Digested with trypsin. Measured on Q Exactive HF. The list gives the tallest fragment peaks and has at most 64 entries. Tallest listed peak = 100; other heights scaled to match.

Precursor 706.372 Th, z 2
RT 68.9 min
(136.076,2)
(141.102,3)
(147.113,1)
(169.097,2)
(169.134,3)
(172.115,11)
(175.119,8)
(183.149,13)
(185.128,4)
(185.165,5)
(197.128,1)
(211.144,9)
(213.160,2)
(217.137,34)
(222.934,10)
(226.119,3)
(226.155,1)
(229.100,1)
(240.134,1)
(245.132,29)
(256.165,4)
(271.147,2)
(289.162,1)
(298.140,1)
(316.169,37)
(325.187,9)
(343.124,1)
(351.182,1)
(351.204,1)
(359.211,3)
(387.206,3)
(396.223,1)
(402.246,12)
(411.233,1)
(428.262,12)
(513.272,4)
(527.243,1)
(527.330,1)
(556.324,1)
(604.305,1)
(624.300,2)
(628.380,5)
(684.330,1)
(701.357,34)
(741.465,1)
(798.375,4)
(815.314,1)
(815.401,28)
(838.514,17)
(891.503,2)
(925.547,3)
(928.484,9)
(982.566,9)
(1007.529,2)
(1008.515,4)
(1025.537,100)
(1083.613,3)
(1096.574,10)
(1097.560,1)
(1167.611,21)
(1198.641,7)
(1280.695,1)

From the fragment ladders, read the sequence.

A precursor at m/z 706.372 with charge 2+ means a neutral mass of 1410.729 Da.

y ladder, read from the C-terminal end, beginning with water plus a proton (19.018):
y1 175.119: +156.101 = R
y2 289.162: +114.043 = N
y3 402.246: +113.084 = L/I
y5 604.305: +202.059 = possibly A + M, or D + S (order not shown)
y6 701.357: +97.052 = P
y7 815.401: +114.044 = N
y8 928.484: +113.083 = L/I
y9 1025.537: +97.053 = P
y10 1096.574: +71.037 = A
y11 1167.611: +71.037 = A
y12 1280.695: +113.084 = L/I
Intact peptide (MH+) less the final y ion: 131.04 = M

b series | from N-terminus | start H+ (1.007):
b2 245.132: +244.125 = possibly F + P, or L/I + M (order not shown)
b3 316.169: +71.037 = A
b4 387.206: +71.037 = A

That gives MLAAPLNP{202.059}LNR; these steps do not settle the rest. I and L are not distinguished.

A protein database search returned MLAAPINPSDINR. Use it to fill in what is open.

- SD: calculated 202.059, observed 202.059
The whole peptide comes to 1410.729 Da, against 1410.729 measured.

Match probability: 99%
Assigned peaks:
175.12,y1+
289.16,y2+
402.25,y3+
604.31,y5+
701.36,y6+
351.18,y6++
815.40,y7+
928.48,y8+
1025.54,y9+
513.27,y9++
1096.57,y10+
1167.61,y11+
1280.70,y12+
245.13,b2+
316.17,b3+
387.21,b4+
684.33,y6-NH3+
798.38,y7-NH3+
1007.53,y9-H2O+
1008.52,y9-NH3+
217.14,a2+
359.21,a4+
141.10,internal AP-CO
169.10,internal AP
183.15,internal PI-CO
185.13,internal LA
211.14,internal PI
240.13,internal AAP
256.17,internal LAA
325.19,internal PIN
396.22,internal APIN
527.24,internal PSDIN
624.30,internal PINPSD